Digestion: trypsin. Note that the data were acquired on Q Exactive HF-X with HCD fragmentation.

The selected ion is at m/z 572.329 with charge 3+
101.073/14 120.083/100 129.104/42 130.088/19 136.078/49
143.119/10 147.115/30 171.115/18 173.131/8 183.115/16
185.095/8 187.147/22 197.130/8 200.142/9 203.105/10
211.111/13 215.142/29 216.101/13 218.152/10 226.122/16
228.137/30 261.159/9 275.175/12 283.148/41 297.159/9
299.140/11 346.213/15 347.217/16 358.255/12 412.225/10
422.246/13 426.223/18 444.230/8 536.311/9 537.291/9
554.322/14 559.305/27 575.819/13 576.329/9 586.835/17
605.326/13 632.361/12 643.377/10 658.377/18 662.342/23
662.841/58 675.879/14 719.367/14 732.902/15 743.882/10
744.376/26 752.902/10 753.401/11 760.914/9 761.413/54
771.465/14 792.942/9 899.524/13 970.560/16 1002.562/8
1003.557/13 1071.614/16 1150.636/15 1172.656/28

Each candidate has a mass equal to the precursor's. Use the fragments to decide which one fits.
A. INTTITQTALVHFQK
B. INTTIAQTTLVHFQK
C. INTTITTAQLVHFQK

C - INTTITTAQLVHFQK.

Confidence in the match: near certain, 99%
Assignments: {"y_1": 147.115, "y_2": 275.175, "y_3": 422.246, "y_4": 559.305, "y_5": 658.377, "y_6": 771.465, "y_7": 899.524, "y_8": 970.560, "y_9": 1071.614, "y_9^2": 536.311, "y_10": 1172.656, "y_10^2": 586.835, "y_11^2": 643.377, "b_2": 228.137, "y_1-H2O": 129.104, "y_1-NH3": 130.088, "y_14-NH3^2": 792.942, "b_2-NH3": 211.111, "b_4-H2O": 412.225, "a_2": 200.142, "immonium Q": 101.073, "immonium F": 120.083}